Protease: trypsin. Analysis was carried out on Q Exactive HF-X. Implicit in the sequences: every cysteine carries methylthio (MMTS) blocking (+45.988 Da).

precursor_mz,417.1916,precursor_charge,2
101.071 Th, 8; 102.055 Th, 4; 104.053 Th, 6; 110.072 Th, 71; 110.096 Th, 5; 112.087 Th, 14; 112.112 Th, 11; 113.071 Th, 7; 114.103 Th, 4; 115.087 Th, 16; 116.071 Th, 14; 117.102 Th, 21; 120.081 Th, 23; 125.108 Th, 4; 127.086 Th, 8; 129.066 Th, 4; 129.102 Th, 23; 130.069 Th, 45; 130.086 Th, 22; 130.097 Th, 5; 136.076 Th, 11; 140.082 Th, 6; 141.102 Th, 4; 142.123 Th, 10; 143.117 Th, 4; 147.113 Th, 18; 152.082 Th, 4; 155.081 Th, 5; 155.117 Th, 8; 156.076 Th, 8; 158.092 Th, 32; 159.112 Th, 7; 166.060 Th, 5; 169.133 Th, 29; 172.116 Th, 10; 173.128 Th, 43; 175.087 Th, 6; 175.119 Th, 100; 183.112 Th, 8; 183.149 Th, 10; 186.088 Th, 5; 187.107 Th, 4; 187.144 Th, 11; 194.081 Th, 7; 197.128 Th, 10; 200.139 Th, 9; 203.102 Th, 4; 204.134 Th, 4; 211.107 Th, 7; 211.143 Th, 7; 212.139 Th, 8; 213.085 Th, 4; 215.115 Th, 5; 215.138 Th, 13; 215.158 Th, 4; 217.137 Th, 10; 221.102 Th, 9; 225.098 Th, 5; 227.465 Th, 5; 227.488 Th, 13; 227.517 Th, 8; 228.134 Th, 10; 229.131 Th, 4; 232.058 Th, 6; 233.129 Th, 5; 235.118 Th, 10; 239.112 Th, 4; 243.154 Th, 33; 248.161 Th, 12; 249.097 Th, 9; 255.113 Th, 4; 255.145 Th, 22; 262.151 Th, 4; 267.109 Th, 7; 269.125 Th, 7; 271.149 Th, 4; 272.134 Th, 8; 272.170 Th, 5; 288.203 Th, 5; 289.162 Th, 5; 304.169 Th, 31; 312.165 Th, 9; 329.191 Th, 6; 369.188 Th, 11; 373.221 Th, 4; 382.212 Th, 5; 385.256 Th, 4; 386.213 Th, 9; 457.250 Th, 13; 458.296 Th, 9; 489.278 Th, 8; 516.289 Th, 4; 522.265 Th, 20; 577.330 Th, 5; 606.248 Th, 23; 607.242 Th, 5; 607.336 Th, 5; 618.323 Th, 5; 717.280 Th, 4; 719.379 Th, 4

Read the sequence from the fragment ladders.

Precursor: m/z 417.1916; charge: 2+; neutral mass: 832.369 Da.

y fragments, read from the C-terminus, starting with one water and one proton (19.018):
y1 175.119: +156.101 = R
y2 272.170: +97.051 = P
y3 329.191: +57.021 = G
y4 386.213: +57.022 = G
y5 457.250: +71.037 = A
y6 606.248: +148.998 = C(+45.99)
Subtract the last y ion from the whole peptide (MH+): 227.13 = a gap consistent with A + R, or L/I + N, or Q + V

So far the sequence reads {227.13}CAGGPR, with masses in place of the unread parts.

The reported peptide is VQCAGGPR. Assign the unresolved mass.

227.13 = VQ (calculated 227.127)
Its calculated mass is 832.368 Da, and the precursor gives 832.369.

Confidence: 0.99
Marked peaks:
y1 +R	175.119
y2 +P	272.170
y3 +G	329.191
y4 +G	386.213
y5 +A	457.250
y5++	229.131
y6 +C	606.248
b2 +VQ	228.134
y1-NH3	158.092
y2-NH3	255.145
y3-NH3	312.165
y4-NH3	369.188
y7-NH3	717.280
b2-NH3	211.107
a2	200.139
internal AGG	186.088
immonium Q	101.071
immonium R-NH3	112.087